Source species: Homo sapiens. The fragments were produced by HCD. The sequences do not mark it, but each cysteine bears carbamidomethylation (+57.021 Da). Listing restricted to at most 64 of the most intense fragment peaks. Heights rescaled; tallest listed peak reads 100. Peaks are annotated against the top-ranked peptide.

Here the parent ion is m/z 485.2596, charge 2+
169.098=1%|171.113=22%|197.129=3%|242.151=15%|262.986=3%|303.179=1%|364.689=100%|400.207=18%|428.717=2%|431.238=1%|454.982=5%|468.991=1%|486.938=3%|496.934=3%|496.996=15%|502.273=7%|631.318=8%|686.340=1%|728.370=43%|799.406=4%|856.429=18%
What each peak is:
303.179	y2 +QR
431.238	y3 +Q
502.273	y4 +A
631.318	y5 +E
728.370	y6 +P
364.689	y6++
799.406	y7 +A
400.207	y7++
856.429	y8 +G
428.717	y8++
171.113	b2 +IG
242.151	b3 +A
169.098	internal AP
Putative peptide: IGAPEAQQR, probability 99%
Elemental formula: C40H68N14O14
Calculated mass: 968.5039 Da
Mass error: +0.7 ppm
Explained intensity: 88%
Backbone bonds with an ion: 7 of 8
Protein: Surfactant protein C (SFTPC, P11686)
Protein positions: 73-81
Protein's organism: Homo sapiens
Residues whose order the peaks leave open: Q8-R9